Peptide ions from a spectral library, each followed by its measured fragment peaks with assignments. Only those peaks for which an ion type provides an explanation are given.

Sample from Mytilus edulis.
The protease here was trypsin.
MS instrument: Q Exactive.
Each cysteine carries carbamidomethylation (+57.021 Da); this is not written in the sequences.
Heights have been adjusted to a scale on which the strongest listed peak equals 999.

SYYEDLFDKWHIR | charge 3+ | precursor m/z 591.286
picco 136.0753: 658 imm(Y)
picco 159.0911: 39 imm(W)
picco 175.1184: 173 y(1)+
picco 201.1226: 108 DL-CO internal
picco 217.0811: 32 ED-CO internal
picco 223.1070: 999 a(2)+
picco 227.0653: 38 ED-H2O internal
picco 229.1171: 55 DL internal
picco 233.1643: 31 LF-CO internal
picco 244.1291: 16 DK internal
picco 245.0760: 69 ED internal
picco 251.1017: 96 b(2)+
picco 261.1590: 18 LF internal
picco 265.1176: 146 YE-CO internal
picco 288.2015: 99 y(2)+
picco 293.1122: 95 YE internal
picco 324.1448: 29 WH internal
picco 358.1617: 32 EDL internal
picco 370.2212: 40 y(5)++
picco 376.1849: 17 DLF internal
picco 408.1390: 267 YED internal
picco 408.2307: 26 y(3)-NH3+
picco 425.2607: 210 y(3)+
picco 427.7348: 33 y(6)++
picco 501.2692: 73 y(7)++
picco 557.8089: 96 y(8)++
picco 594.3191: 23 y(4)-NH3+
picco 611.3400: 293 y(4)+
picco 615.3193: 86 y(9)++
picco 671.3340: 45 y(10)-NH3++
picco 679.8438: 70 y(10)++
picco 739.4348: 265 y(5)+
picco 761.3754: 149 y(11)++
picco 837.4351: 16 y(6)-NH3+
picco 854.4588: 314 y(6)+
picco 1001.5262: 288 y(7)+
picco 1114.6155: 55 y(8)+
picco 1229.6401: 149 y(9)+
picco 1358.6766: 33 y(10)+
Estimated probability: 0.99

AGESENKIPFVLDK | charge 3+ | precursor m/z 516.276
picco 120.0808: 174 imm(F)
picco 129.0657: 189 b(2)+
picco 129.1020: 757 y(1)-H2O+
picco 130.0861: 265 y(1)-NH3+
picco 147.1125: 407 y(1)+
picco 244.1278: 41 y(2)-H2O+
picco 258.1080: 48 b(3)+
picco 262.1386: 333 y(2)+
picco 274.1016: 37 GES internal
picco 331.1234: 81 SEN internal
picco 344.1959: 452 PFV internal
picco 356.2281: 39 NKI internal
picco 359.7086: 123 y(6)++
picco 375.2229: 425 y(3)+
picco 457.2809: 109 IPFV internal
picco 459.2196: 37 SENK internal
picco 474.2912: 222 y(4)+
picco 572.3069: 277 PFVLD internal
picco 588.2280: 37 b(6)+
picco 621.3602: 215 y(5)+
picco 699.2964: 45 b(7)-NH3+
picco 716.3206: 148 b(7)+
picco 718.4121: 999 y(6)+
picco 829.4069: 104 b(8)+
picco 831.4966: 105 y(7)+
Estimated probability: 0.99

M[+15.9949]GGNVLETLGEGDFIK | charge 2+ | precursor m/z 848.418
picco 120.0806: 143 imm(F)
picco 129.1019: 84 y(1)-H2O+
picco 130.0860: 59 y(1)-NH3+
picco 141.0656: 66 b(2)-CH4SO+
picco 147.1127: 114 y(1)+
picco 172.0715: 61 GN internal
picco 177.0687: 71 a(2)+
picco 187.0708: 31 GE internal
picco 198.0868: 66 b(3)-CH4SO+
picco 205.0637: 322 b(2)+
picco 215.1388: 27 TL internal
picco 229.0925: 51 GGN internal
picco 260.1961: 99 y(2)+
picco 262.0856: 142 b(3)+
picco 271.1393: 48 GNV internal
picco 312.1293: 134 b(4)-CH4SO+
picco 320.1251: 84 GDF internal
picco 326.1702: 59 LET-H2O internal
picco 328.1607: 68 GGNV internal
picco 344.1825: 29 LET internal
picco 348.1324: 128 a(4)+
picco 358.1155: 46 b(4)-H2O+
picco 359.1047: 101 b(4)-NH3+
picco 376.1281: 474 b(4)+
picco 407.2657: 204 y(3)+
picco 411.1992: 191 b(5)-CH4SO+
picco 447.2005: 180 a(5)+
picco 457.1836: 54 b(5)-H2O+
picco 458.1691: 203 b(5)-NH3+
picco 475.1963: 424 b(5)+
picco 522.2915: 53 y(4)+
picco 524.2797: 104 b(6)-CH4SO+
picco 560.2869: 26 a(6)+
picco 579.3125: 326 y(5)+
picco 588.2780: 85 b(6)+
picco 653.3249: 28 b(7)-CH4SO+
picco 708.3545: 159 y(6)+
picco 765.3766: 767 y(7)+
picco 800.3611: 48 b(8)-H2O+
picco 878.4616: 349 y(8)+
picco 979.5090: 665 y(9)+
picco 1090.5320: 216 y(10)-H2O+
picco 1108.5515: 715 y(10)+
picco 1221.6340: 999 y(11)+
picco 1320.6987: 187 y(12)+
picco 1434.7366: 93 y(13)+
picco 1548.7814: 60 y(15)+
Estimated probability: 0.99

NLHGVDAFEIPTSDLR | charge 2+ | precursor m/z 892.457
picco 175.1183: 238 y(1)+
picco 187.0715: 37 DA internal
picco 195.0869: 124 HG internal
picco 200.1390: 62 a(2)+
picco 288.2020: 793 y(2)+
picco 294.1544: 50 HGV internal
picco 347.1821: 181 b(3)-H2O+
picco 365.1897: 348 b(3)+
picco 409.1811: 198 HGVD internal
picco 422.2132: 112 b(4)+
picco 521.2811: 80 b(5)+
picco 636.3075: 97 b(6)+
picco 688.3607: 560 y(6)+
picco 778.8884: 511 y(14)++
picco 801.4395: 193 y(7)+
picco 883.4441: 65 p-H2O++
picco 930.4789: 227 y(8)+
picco 983.4641: 97 b(9)+
picco 1077.5521: 323 y(9)+
picco 1148.5823: 567 y(10)+
picco 1263.6160: 462 y(11)+
picco 1362.6902: 250 y(12)+
picco 1419.7109: 999 y(13)+
Estimated probability: 0.90

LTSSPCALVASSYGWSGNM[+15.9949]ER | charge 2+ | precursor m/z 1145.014
picco 175.1182: 132 y(1)+
picco 215.1384: 64 b(2)+
picco 304.1595: 93 y(2)+
picco 329.1259: 562 PCA internal
picco 442.2100: 383 PCAL internal
picco 541.2769: 93 PCALV internal
picco 709.2940: 246 y(6)+
picco 717.3094: 86 b(7)+
picco 888.3889: 137 y(8)-CH4SO+
picco 952.3882: 107 y(8)+
picco 1115.4364: 237 y(9)+
picco 1136.0193: 334 p-H2O++
picco 1138.4880: 303 y(10)-CH4SO+
picco 1202.4879: 84 y(10)+
picco 1289.5111: 615 y(11)+
picco 1296.5586: 841 y(12)-CH4SO+
picco 1360.5566: 999 y(12)+
picco 1459.6169: 643 y(13)+
picco 1508.7124: 395 y(14)-CH4SO+
picco 1572.7152: 129 y(14)+
picco 1573.7102: 241 y(14)+ isotope
picco 1579.7506: 240 y(15)-CH4SO+
picco 1643.7626: 125 y(15)+
picco 1900.8375: 237 y(17)+
Estimated probability: 0.99